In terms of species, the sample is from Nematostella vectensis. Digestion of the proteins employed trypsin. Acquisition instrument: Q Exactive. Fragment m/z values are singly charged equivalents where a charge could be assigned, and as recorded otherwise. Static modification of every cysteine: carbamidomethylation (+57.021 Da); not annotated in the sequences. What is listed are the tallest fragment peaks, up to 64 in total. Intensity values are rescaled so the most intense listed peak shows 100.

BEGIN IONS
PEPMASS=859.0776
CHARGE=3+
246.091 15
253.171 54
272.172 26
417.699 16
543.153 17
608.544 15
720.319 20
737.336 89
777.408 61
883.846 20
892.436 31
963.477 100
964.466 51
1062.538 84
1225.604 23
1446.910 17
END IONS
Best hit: QHDGWLPISAMNYVADFLNMPR
How sure: fairly confident
PTMs: none; Formula: C116H171N31O32S2; Theoretical neutral mass: 2574.2148 Da; Error: -1.5 ppm; Intensity explained: 70%; Precursor neutral mass: 2574.211 Da
Labelled peaks: [(272.172, "y2"), (777.408, "y6"), (892.436, "y7"), (963.477, "y8"), (1062.538, "y9"), (1225.604, "y10"), (737.336, "b6"), (417.699, "b7(2+)"), (246.091, "internal MN")]